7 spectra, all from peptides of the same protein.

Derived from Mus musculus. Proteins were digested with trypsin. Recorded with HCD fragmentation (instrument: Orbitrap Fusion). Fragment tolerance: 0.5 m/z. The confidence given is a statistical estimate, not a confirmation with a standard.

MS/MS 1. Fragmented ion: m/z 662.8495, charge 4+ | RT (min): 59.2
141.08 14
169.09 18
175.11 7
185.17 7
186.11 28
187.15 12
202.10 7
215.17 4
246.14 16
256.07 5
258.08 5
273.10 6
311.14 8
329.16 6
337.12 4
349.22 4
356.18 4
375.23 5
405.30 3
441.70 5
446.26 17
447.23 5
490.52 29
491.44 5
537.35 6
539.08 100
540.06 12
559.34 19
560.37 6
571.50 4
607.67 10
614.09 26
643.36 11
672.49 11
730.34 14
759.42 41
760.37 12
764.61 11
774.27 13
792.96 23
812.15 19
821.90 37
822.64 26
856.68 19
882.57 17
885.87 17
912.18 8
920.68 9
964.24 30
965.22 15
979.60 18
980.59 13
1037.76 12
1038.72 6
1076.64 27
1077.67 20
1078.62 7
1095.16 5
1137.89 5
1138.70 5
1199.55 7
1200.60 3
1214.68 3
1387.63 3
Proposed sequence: ANSTSNFSQALDKAHPPPLLLAEAR
Confidence: high
Annotated peaks:
141.08 14 none
169.09 18 b_2-NH3
175.11 7 y_1
185.17 7 none
186.11 28 b_2
187.15 12 none
202.10 7 none
215.17 4 none
246.14 16 y_2
256.07 5 b_3-NH3
258.08 5 none
273.10 6 b_3
311.14 8 none
329.16 6 none
337.12 4 none
349.22 4 none
356.18 4 b_4-H2O
375.23 5 y_3
405.30 3 none
441.70 5 y_8^2
446.26 17 y_4
447.23 5 y_4 iso1
490.52 29 y_9^2
491.44 5 none
537.35 6 none
539.08 100 y_10^2
540.06 12 none
559.34 19 y_5
560.37 6 y_5 iso1
571.50 4 y_16^3
607.67 10 y_11^2
614.09 26 y_17^3
643.36 11 y_12^2 or y_18^3
672.49 11 y_6
730.34 14 y_20^3
759.42 41 y_21^3
760.37 12 none
764.61 11 y_14^2
774.27 13 none
792.96 23 y_22^3
812.15 19 y_15-H2O^2
821.90 37 y_23^3
822.64 26 none
856.68 19 y_16^2
882.57 17 y_8
885.87 17 none
912.18 8 none
920.68 9 y_17^2
964.24 30 y_18^2
965.22 15 none
979.60 18 y_9
980.59 13 y_9 iso1
1037.76 12 y_19^2
1038.72 6 none
1076.64 27 y_10
1077.67 20 y_10 iso1
1078.62 7 none
1095.16 5 none
1137.89 5 none
1138.70 5 none
1199.55 7 none
1200.60 3 none
1214.68 3 none
1387.63 3 none

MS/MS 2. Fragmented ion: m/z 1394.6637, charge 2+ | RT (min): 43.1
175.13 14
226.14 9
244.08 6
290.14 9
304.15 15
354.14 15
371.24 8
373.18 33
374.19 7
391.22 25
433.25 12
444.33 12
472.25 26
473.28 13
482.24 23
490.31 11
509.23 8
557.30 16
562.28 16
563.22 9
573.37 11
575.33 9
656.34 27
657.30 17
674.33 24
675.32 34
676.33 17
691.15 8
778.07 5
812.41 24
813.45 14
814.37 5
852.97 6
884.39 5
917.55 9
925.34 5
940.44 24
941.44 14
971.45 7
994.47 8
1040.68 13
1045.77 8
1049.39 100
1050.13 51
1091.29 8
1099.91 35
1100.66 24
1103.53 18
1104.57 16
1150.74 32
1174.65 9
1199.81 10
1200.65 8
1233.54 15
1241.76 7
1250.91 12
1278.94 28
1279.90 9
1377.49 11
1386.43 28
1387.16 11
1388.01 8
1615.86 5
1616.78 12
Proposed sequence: AAFTVTTPQQQPASQEYGAHLEEER
Confidence: high
Annotated peaks:
175.13 14 y_1
226.14 9 none
244.08 6 none
290.14 9 b_3
304.15 15 y_2
354.14 15 none
371.24 8 none
373.18 33 b_4-H2O
374.19 7 none
391.22 25 b_4
433.25 12 y_3
444.33 12 none
472.25 26 b_5-H2O
473.28 13 none
482.24 23 none
490.31 11 b_5
509.23 8 none
557.30 16 none
562.28 16 y_4
563.22 9 none
573.37 11 b_6-H2O
575.33 9 none
656.34 27 none
657.30 17 none
674.33 24 b_7-H2O
675.32 34 y_5
676.33 17 y_5 iso1
691.15 8 none
778.07 5 none
812.41 24 y_6
813.45 14 y_6 iso1
814.37 5 none
852.97 6 none
884.39 5 none
917.55 9 b_9
925.34 5 none
940.44 24 y_8
941.44 14 y_8 iso1
971.45 7 none
994.47 8 none
1040.68 13 none
1045.77 8 none
1049.39 100 y_18^2
1050.13 51 none
1091.29 8 none
1099.91 35 y_19^2
1100.66 24 none
1103.53 18 y_9
1104.57 16 y_9 iso1
1150.74 32 none
1174.65 9 none
1199.81 10 y_21^2
1200.65 8 none
1233.54 15 none
1241.76 7 none
1250.91 12 none
1278.94 28 none
1279.90 9 none
1377.49 11 none
1386.43 28 none
1387.16 11 none
1388.01 8 none
1615.86 5 y_14
1616.78 12 none

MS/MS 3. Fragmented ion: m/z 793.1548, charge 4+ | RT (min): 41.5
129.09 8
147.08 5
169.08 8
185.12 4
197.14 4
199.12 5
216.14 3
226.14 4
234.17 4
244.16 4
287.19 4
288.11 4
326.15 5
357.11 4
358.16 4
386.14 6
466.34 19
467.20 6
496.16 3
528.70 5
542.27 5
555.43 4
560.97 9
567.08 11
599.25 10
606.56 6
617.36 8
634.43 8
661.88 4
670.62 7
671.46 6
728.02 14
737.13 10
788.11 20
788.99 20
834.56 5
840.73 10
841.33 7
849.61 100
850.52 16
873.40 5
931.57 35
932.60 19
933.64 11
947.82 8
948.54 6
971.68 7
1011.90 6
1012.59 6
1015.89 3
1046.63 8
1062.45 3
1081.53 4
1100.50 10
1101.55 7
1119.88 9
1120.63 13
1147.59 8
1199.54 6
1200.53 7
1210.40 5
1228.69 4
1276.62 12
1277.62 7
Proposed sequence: KRNQPTLANTSENENPVETDPTVTSLVSK
Confidence: high
Annotated peaks:
129.09 8 y_1-H2O
147.08 5 y_1
169.08 8 none
185.12 4 none
197.14 4 none
199.12 5 none
216.14 3 y_2-H2O
226.14 4 none
234.17 4 y_2
244.16 4 none
287.19 4 none
288.11 4 none
326.15 5 none
357.11 4 none
358.16 4 none
386.14 6 none
466.34 19 y_9^2
467.20 6 none
496.16 3 none
528.70 5 none
542.27 5 none
555.43 4 none
560.97 9 b_15-H2O^3 or b_15-NH3^3
567.08 11 none
599.25 10 b_16^3
606.56 6 none
617.36 8 y_6-NH3
634.43 8 y_6
661.88 4 none
670.62 7 none
671.46 6 none
728.02 14 b_13^2 or y_14-H2O^2
737.13 10 y_14^2
788.11 20 none
788.99 20 none
834.56 5 y_8
840.73 10 none
841.33 7 none
849.61 100 b_15^2
850.52 16 none
873.40 5 none
931.57 35 y_9
932.60 19 y_9 iso1
933.64 11 none
947.82 8 b_17^2
948.54 6 none
971.68 7 none
1011.90 6 none
1012.59 6 none
1015.89 3 none
1046.63 8 y_10
1062.45 3 b_19^2
1081.53 4 none
1100.50 10 none
1101.55 7 none
1119.88 9 b_20^2
1120.63 13 none
1147.59 8 y_11
1199.54 6 none
1200.53 7 none
1210.40 5 none
1228.69 4 none
1276.62 12 y_12
1277.62 7 y_12 iso1

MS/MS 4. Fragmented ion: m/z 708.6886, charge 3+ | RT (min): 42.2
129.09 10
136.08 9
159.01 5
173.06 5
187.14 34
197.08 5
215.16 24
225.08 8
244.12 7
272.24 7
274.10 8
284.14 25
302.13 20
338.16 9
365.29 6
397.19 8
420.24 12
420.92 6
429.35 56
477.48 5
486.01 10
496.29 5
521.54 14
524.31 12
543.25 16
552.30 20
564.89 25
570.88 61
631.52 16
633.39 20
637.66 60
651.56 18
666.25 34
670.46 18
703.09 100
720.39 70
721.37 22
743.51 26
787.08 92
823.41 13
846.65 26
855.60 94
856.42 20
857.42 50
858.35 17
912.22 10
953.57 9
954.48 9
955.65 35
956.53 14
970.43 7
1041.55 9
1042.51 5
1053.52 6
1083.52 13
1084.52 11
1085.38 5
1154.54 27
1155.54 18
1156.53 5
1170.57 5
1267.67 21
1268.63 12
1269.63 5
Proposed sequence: DVSLHSALMEAIHSSGGREK
Confidence: high
Annotated peaks:
129.09 10 y_1-H2O
136.08 9 none
159.01 5 none
173.06 5 none
187.14 34 a_2
197.08 5 b_2-H2O
215.16 24 b_2
225.08 8 none
244.12 7 none
272.24 7 none
274.10 8 a_3
284.14 25 b_3-H2O
302.13 20 b_3
338.16 9 none
365.29 6 none
397.19 8 b_4-H2O
420.24 12 none
420.92 6 none
429.35 56 y_8^2
477.48 5 none
486.01 10 y_9^2
496.29 5 y_14^3
521.54 14 y_10^2
524.31 12 a_5
543.25 16 none
552.30 20 b_5
564.89 25 none
570.88 61 y_16^3
631.52 16 none
633.39 20 y_6
637.66 60 y_18^3
651.56 18 y_12^2
666.25 34 none
670.46 18 y_19^3
703.09 100 none
720.39 70 y_7
721.37 22 y_7 iso1
743.51 26 y_14^2
787.08 92 y_15^2
823.41 13 b_8
846.65 26 y_16-H2O^2 or b_17^2
855.60 94 y_16^2
856.42 20 none
857.42 50 y_8
858.35 17 y_8 iso1
912.22 10 y_17^2
953.57 9 y_9-NH3
954.48 9 none
955.65 35 y_18^2
956.53 14 none
970.43 7 y_9
1041.55 9 y_10
1042.51 5 y_10 iso1
1053.52 6 none
1083.52 13 b_10
1084.52 11 b_10 iso1
1085.38 5 none
1154.54 27 b_11
1155.54 18 b_11 iso1
1156.53 5 none
1170.57 5 y_11
1267.67 21 b_12
1268.63 12 b_12 iso1
1269.63 5 none

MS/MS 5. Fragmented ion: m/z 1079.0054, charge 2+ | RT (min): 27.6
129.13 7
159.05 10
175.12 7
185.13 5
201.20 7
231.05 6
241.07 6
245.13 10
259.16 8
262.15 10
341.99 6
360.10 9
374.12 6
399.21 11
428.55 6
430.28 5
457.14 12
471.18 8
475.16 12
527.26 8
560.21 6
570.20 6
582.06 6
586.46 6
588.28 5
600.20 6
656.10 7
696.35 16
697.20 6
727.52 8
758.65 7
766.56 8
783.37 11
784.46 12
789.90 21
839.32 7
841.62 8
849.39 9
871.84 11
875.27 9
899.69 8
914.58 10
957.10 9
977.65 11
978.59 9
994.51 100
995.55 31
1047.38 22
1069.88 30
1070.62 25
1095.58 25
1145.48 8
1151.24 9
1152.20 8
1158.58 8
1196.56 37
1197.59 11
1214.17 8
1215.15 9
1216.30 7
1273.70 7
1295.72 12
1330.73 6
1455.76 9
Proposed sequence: SASGGDLNGCVTTPNSPSLHSR
Confidence: high
Annotated peaks:
129.13 7 none
159.05 10 b_2
175.12 7 y_1
185.13 5 none
201.20 7 none
231.05 6 none
241.07 6 none
245.13 10 y_2-NH3
259.16 8 none
262.15 10 y_2
341.99 6 b_5-H2O
360.10 9 b_5
374.12 6 none
399.21 11 y_3
428.55 6 none
430.28 5 none
457.14 12 b_6-H2O
471.18 8 none
475.16 12 b_6
527.26 8 none
560.21 6 a_7
570.20 6 b_7-H2O
582.06 6 none
586.46 6 none
588.28 5 b_7
600.20 6 none
656.10 7 none
696.35 16 y_6
697.20 6 y_6 iso1
727.52 8 none
758.65 7 none
766.56 8 none
783.37 11 y_7
784.46 12 none
789.90 21 none
839.32 7 none
841.62 8 none
849.39 9 none
871.84 11 none
875.27 9 none
899.69 8 y_17^2
914.58 10 none
957.10 9 none
977.65 11 none
978.59 9 none
994.51 100 y_9
995.55 31 y_9 iso1
1047.38 22 none
1069.88 30 precursor-H2O^2
1070.62 25 none
1095.58 25 y_10
1145.48 8 b_13-H2O
1151.24 9 none
1152.20 8 none
1158.58 8 none
1196.56 37 y_11
1197.59 11 y_11 iso1
1214.17 8 none
1215.15 9 none
1216.30 7 none
1273.70 7 none
1295.72 12 y_12
1330.73 6 none
1455.76 9 y_14

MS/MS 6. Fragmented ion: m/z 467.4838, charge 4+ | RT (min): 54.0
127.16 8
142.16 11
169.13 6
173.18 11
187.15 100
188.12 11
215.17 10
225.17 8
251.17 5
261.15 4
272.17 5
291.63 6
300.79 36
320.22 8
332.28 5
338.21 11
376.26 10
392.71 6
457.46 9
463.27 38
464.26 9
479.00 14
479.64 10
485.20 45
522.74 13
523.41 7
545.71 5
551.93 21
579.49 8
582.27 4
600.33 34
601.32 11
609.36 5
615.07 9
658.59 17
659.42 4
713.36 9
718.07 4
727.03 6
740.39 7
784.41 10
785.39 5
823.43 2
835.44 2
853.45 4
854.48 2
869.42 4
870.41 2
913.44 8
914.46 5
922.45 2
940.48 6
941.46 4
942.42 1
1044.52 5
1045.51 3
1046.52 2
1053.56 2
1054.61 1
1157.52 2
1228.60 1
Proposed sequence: DVSLHSALMEAIHSSGGR
Confidence: high
Annotated peaks:
127.16 8 none
142.16 11 none
169.13 6 none
173.18 11 none
187.15 100 a_2
188.12 11 none
215.17 10 b_2
225.17 8 none
251.17 5 none
261.15 4 none
272.17 5 y_3-NH3
291.63 6 none
300.79 36 y_6^2
320.22 8 b_6^2
332.28 5 none
338.21 11 none
376.26 10 y_4
392.71 6 y_8^2
457.46 9 y_9^2
463.27 38 y_5
464.26 9 y_5 iso1
479.00 14 none
479.64 10 none
485.20 45 y_14^3
522.74 13 y_10^2 or y_15^3
523.41 7 none
545.71 5 none
551.93 21 y_16^3
579.49 8 y_11^2
582.27 4 y_6-H2O
600.33 34 y_6
601.32 11 y_6 iso1
609.36 5 none
615.07 9 y_12^2
658.59 17 y_13^2
659.42 4 none
713.36 9 y_7
718.07 4 none
727.03 6 y_14^2
740.39 7 none
784.41 10 y_8
785.39 5 y_8 iso1
823.43 2 b_8
835.44 2 none
853.45 4 none
854.48 2 none
869.42 4 none
870.41 2 none
913.44 8 y_9
914.46 5 y_9 iso1
922.45 2 none
940.48 6 none
941.46 4 none
942.42 1 none
1044.52 5 y_10
1045.51 3 y_10 iso1
1046.52 2 none
1053.56 2 none
1054.61 1 none
1157.52 2 y_11
1228.60 1 y_12

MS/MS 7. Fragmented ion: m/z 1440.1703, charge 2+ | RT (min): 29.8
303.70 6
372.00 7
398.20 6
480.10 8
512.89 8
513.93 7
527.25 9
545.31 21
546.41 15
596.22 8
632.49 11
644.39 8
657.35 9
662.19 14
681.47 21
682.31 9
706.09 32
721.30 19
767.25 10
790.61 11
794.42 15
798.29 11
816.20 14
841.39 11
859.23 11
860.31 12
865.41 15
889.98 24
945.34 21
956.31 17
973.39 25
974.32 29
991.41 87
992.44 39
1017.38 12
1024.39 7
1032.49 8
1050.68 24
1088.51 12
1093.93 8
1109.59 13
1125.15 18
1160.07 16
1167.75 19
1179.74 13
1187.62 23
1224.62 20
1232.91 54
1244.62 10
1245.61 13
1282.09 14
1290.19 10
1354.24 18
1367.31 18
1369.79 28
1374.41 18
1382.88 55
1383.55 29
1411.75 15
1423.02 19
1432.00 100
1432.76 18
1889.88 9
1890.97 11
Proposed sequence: DGKDESSNSAPPPWSHHGQALGGSYGLK
Confidence: high
Annotated peaks:
303.70 6 none
372.00 7 none
398.20 6 b_4-H2O
480.10 8 none
512.89 8 none
513.93 7 none
527.25 9 b_5-H2O
545.31 21 b_5
546.41 15 none
596.22 8 none
632.49 11 none
644.39 8 none
657.35 9 none
662.19 14 none
681.47 21 y_7
682.31 9 y_7 iso1
706.09 32 y_14^2
721.30 19 none
767.25 10 none
790.61 11 y_15-H2O^2
794.42 15 y_8
798.29 11 none
816.20 14 none
841.39 11 none
859.23 11 none
860.31 12 none
865.41 15 y_9
889.98 24 none
945.34 21 y_18^2
956.31 17 none
973.39 25 b_10-H2O
974.32 29 b_10-NH3
991.41 87 b_10
992.44 39 b_10 iso1
1017.38 12 none
1024.39 7 y_20^2
1032.49 8 y_11-H2O
1050.68 24 y_11
1088.51 12 b_11
1093.93 8 none
1109.59 13 none
1125.15 18 none
1160.07 16 none
1167.75 19 none
1179.74 13 none
1187.62 23 y_12
1224.62 20 none
1232.91 54 y_24^2
1244.62 10 none
1245.61 13 none
1282.09 14 none
1290.19 10 y_25^2
1354.24 18 y_26^2
1367.31 18 b_27^2
1369.79 28 none
1374.41 18 none
1382.88 55 y_27^2
1383.55 29 none
1411.75 15 y_14
1423.02 19 none
1432.00 100 none
1432.76 18 none
1889.88 9 none
1890.97 11 none

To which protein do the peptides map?
Protein cordon-bleu (Cobl, Q5NBX1).

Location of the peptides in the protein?
SASGGDLNGCVTTPNSPSLHSR (279-300), KRNQPTLANTSENENPVETDPTVTSLVSK (684-712), DGKDESSNSAPPPWSHHGQALGGSYGLK (750-777), AAFTVTTPQQQPASQEYGAHLEEER (886-910), ANSTSNFSQALDKAHPPPLLLAEAR (1082-1106), DVSLHSALMEAIHSSGGR (1182-1199), DVSLHSALMEAIHSSGGREK (1182-1201).

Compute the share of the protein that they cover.
Of the 1337 residues in the protein, the peptides cover 149, or 11%.